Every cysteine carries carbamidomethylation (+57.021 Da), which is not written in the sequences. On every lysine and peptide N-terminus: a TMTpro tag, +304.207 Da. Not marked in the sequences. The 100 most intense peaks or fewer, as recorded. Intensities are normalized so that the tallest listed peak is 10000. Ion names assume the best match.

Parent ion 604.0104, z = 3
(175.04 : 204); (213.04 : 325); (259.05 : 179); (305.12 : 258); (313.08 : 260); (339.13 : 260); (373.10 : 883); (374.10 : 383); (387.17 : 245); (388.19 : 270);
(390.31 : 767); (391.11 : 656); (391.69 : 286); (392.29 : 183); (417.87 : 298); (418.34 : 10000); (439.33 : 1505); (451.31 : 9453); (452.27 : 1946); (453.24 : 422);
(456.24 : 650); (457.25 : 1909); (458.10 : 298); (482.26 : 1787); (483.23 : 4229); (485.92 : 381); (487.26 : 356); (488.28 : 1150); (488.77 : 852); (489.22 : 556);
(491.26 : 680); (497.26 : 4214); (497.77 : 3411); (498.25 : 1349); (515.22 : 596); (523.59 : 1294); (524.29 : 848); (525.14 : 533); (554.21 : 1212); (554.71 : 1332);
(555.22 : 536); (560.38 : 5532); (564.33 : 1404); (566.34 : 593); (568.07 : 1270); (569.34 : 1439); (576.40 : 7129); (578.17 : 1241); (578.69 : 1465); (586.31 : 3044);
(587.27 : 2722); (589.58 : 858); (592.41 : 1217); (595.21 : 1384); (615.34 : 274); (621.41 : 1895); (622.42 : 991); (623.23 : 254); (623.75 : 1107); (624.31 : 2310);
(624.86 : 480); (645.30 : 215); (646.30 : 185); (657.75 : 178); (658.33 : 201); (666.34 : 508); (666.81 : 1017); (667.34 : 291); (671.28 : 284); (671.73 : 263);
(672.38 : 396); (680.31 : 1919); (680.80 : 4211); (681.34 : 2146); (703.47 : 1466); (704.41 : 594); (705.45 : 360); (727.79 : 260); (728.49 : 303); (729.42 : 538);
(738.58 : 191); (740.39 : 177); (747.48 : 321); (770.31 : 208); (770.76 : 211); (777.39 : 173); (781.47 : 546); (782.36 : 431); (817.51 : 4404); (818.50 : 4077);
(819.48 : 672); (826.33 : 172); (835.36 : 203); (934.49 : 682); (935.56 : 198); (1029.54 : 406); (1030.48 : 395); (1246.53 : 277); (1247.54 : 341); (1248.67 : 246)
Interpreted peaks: 451.31: y1, 564.33: y2, 621.41: y3, 781.47: y4, 497.26: y6++, 554.71: y7++, 418.34: b1, 703.47: b3, 817.51: b4, 1029.54: b6, 1246.53: b8, 624.31: b8++, 680.80: b9++, 488.28: y6-H2O++, 390.31: a1, 576.40: a2, 586.31: b7-H2O++ or b2-H2O, 452.27: y1 isotope, 622.42: y3 isotope, 704.41: b3 isotope
Sequences that fit:
#1 LWVNPDCGLK: 99%
PTMs: only the fixed ones; Elemental formula: C70[13C]14H134N16[15N]4O21S; Monoisotopic mass: 1809.0104 Da; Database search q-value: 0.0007; Protein match: 5-methyltetrahydropteroyltriglutamate--homocysteine methyltransferase (metE, A0A291QLD3); Location: 735-744; Species: Streptomyces formicae

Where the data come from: Sample from Streptomyces formicae. Recorded for this sample: material: whole-cell biomass; medium: SFM agar; time: 5 days growth. Proteins were digested with trypsin. The instrument in this experiment was Orbitrap Eclipse; ions were fragmented by CID. Fragments were measured at unit resolution, so match them within 0.5 m/z.